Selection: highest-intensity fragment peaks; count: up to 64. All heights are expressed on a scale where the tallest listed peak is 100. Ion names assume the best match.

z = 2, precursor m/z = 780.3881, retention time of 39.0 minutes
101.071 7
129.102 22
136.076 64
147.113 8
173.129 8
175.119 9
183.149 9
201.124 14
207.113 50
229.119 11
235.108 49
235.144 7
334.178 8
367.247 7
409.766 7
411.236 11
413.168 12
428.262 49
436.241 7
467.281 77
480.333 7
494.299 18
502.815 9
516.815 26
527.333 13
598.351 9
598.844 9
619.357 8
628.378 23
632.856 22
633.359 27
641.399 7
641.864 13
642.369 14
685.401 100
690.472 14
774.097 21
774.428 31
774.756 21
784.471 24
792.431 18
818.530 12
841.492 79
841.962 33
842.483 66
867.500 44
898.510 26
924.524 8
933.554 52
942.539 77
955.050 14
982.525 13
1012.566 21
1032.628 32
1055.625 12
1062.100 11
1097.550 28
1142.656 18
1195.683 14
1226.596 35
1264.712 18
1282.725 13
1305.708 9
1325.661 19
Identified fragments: immonium Y (136.076), a2 (207.113), b2 (235.108), y7 (867.500), y10 (1226.596), y9 (1097.550), y1-H2O (129.102), y11 (1325.661), y4 (494.299), y8 (982.525), b3 (334.178), y1 (147.113)
Candidate: AYVEDDPYLSFLK, probability 99%
Modified residues: none
Share of listed intensity explained: 24%
Backbone bonds with an ion: 7 of 12
Measured neutral mass: 1558.762 Da

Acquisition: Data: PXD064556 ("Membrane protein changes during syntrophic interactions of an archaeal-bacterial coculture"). The study's record names Nitratidesulfovibrio vulgaris str. Hildenborough and Methanococcus maripaludis S2. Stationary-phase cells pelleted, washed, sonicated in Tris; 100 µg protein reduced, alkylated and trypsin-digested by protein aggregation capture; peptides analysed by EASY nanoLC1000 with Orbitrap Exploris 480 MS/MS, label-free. Sample conditions: treatment: monoculture; material: whole cells; medium: CCMA medium, anaerobic, 37 °C; time: stationary phase. Enzyme used for proteolysis: trypsin. Note that the data were acquired on Orbitrap Exploris 480 with HCD fragmentation.